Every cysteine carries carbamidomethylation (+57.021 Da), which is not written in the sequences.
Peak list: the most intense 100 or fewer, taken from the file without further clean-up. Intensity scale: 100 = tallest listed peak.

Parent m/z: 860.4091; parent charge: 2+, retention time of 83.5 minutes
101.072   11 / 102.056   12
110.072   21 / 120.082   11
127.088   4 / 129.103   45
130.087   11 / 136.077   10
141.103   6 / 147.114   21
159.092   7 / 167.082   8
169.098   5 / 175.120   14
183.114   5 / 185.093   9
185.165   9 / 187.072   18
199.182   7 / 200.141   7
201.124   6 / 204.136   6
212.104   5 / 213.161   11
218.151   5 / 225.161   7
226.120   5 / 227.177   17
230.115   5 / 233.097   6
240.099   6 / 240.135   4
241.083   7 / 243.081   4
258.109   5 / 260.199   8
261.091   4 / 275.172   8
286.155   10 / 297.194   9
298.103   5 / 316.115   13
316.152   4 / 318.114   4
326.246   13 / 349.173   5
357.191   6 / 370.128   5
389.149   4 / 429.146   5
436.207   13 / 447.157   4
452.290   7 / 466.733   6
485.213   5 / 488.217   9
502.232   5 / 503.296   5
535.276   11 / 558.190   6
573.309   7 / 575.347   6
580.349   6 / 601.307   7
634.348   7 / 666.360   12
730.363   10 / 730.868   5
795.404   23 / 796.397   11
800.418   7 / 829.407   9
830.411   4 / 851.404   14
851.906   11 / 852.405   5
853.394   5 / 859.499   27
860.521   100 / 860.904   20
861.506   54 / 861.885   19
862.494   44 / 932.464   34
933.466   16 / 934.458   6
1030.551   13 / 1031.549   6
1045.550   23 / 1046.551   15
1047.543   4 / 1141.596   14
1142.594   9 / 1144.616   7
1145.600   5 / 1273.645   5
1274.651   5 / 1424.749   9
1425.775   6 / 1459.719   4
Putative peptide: EMGEEVLHEYTQVR
Confidence in the match: 99%
Formula: C73H114N20O26S; Error: +6.0 ppm; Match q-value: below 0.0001; Protein: Aldehyde dehydrogenase (NAD(P)(+)) (ALD5, A0A1D8PGT5); Location: 476-489; Observed mass: 1718.804 Da
Annotated peaks: y(1) (175.12), y(4) (503.30), y(5) (666.36), y(6) (795.40), y(7) (932.46), y(7)^2+ (466.73), y(8) (1045.55), y(9) (1144.62), y(12) (1459.72), y(12)^2+ (730.36), b(2) (261.09), b(3) (318.11), b(4) (447.16), b(2)-H2O (243.08), b(4)-H2O (429.15), b(5)-H2O (558.19), a(1) (102.06), a(2) (233.10), prec-H2O^2+ (851.40), internal GEE-H2O (298.10), internal GEE (316.12), imm(Q) (101.07), imm(H) (110.07), imm(Y) (136.08), y(12)^2+ isotope (730.87), prec-H2O^2+ isotope (851.91), prec-H2O^2+ 2nd isotope (852.41), y(7) isotope (933.47), y(8) isotope (1046.55)

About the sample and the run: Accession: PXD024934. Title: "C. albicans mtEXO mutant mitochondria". The sample derives from Candida albicans. Experimental condition: material: isolated mitochondria; extract: FASP trypsin digest. Peptides were produced with trypsin as the protease. Acquired on LTQ Orbitrap Elite with HCD.